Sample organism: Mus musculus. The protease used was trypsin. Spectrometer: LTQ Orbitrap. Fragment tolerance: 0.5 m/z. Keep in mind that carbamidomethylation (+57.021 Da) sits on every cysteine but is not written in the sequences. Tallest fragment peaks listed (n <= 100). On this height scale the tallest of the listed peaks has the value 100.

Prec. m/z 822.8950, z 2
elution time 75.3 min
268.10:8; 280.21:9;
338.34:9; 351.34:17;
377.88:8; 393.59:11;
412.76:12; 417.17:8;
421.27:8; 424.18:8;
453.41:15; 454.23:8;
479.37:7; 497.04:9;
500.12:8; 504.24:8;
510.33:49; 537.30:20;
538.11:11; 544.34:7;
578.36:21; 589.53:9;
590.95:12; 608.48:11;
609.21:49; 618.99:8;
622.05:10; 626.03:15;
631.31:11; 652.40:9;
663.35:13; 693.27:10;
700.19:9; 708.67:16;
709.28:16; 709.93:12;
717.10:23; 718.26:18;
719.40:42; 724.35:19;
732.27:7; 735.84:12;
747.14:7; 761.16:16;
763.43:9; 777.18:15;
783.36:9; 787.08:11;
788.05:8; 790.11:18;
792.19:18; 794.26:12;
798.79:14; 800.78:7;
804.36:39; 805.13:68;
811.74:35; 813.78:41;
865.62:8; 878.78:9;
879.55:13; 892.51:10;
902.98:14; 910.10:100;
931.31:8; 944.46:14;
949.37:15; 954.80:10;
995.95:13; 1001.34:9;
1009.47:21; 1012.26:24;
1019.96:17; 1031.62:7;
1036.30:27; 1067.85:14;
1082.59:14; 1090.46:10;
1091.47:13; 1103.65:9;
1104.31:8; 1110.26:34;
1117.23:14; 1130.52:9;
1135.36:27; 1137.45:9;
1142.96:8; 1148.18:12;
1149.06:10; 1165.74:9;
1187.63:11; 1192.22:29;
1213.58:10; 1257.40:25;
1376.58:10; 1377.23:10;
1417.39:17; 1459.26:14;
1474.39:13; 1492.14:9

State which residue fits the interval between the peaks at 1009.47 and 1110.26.
The gap amounts to 100.79; the matching residue is threonine (T) at residue mass 101.05.

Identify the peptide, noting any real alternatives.
NICFTVWDVGGQDK(+6), probability 99%

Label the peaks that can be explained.
- 268.10: y2
- 510.33: y5
- 609.21: y6
- 618.99: b5-NH3
- 709.28: y12++
- 717.10: b6-H2O
- 724.35: y7
- 813.78: precursor-H2O++
- 910.10: y8
- 1009.47: y9
- 1036.30: b8
- 1110.26: y10
- 1135.36: b9
- 1192.22: b10
- 1257.40: y11
- 1417.39: y12
- 1474.39: b13-H2O

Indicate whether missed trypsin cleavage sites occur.
Missed cleavages: none.

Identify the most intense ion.
The signal at m/z 910.10 is annotated y8: the last 8 residues (WDVGGQDK), charge 1+.

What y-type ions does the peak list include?
y2, y5, y6, y7, y8, y9, y10, y11 and y12.

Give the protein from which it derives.
ADP-ribosylation factor 4 (Arf4, P61750), residues 60 to 73; the same sequence is also encoded elsewhere (other genes: 1).